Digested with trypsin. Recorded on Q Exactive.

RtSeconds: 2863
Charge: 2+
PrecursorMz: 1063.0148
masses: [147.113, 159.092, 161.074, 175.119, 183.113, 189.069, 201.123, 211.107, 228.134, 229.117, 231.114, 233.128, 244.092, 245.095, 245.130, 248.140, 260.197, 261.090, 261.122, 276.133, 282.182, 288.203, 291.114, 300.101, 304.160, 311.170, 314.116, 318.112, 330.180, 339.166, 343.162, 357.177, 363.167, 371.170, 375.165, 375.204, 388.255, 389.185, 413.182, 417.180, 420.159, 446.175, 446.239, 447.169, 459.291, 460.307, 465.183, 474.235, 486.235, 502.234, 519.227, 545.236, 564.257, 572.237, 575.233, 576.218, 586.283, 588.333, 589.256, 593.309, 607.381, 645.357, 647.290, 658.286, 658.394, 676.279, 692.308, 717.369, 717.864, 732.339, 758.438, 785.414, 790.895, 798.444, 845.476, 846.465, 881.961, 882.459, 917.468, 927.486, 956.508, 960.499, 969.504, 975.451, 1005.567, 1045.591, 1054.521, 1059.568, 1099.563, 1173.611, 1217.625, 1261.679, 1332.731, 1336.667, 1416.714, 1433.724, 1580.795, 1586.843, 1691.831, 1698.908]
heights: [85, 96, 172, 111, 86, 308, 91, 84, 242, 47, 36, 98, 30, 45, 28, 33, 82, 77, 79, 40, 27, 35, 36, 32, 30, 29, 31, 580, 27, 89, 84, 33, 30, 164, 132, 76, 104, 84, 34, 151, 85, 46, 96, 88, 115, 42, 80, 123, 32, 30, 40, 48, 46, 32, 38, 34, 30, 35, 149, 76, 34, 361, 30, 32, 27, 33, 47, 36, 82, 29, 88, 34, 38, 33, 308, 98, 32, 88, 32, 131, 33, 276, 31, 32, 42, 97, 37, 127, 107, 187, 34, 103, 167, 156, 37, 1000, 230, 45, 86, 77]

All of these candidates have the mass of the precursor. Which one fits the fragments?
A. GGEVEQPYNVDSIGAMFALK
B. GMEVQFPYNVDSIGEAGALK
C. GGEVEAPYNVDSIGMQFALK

Result: B, GMEVQFPYNVDSIGEAGALK. Matched b and y fragment ions: 4 for A, 21 for B and 4 for C.

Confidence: 99%
Annotated peaks: y14 1433.724, b3 318.112, y7 645.357, b2 189.069, y9 845.476, y10 960.499, internal VQ 228.134, y15 1580.795, y12 1173.611, a2 161.074, y13 1336.667, b4 417.180, internal PYN 375.165, y11 1059.568, internal PYNV 474.235, y5 459.291, y4 388.255, internal PY-CO 233.128, internal SI 201.123, internal EVQ-H2O 339.166, y8 758.438, y16-NH3 1691.831, internal SI-H2O 183.113, y1 147.113, internal EV-H2O 211.107, a4 389.185, y2 260.197, internal PY 261.122, internal ME 261.090, internal VQF 375.204, b5 545.236, b6 692.308, internal EV 229.117, internal QF 276.133, y15 2+ 790.895, y14-NH3 1416.714, y14 2+ 717.369, y6 588.333, internal EVQ 357.177, internal QF-CO 248.140, b3-H2O 300.101, internal FP 245.130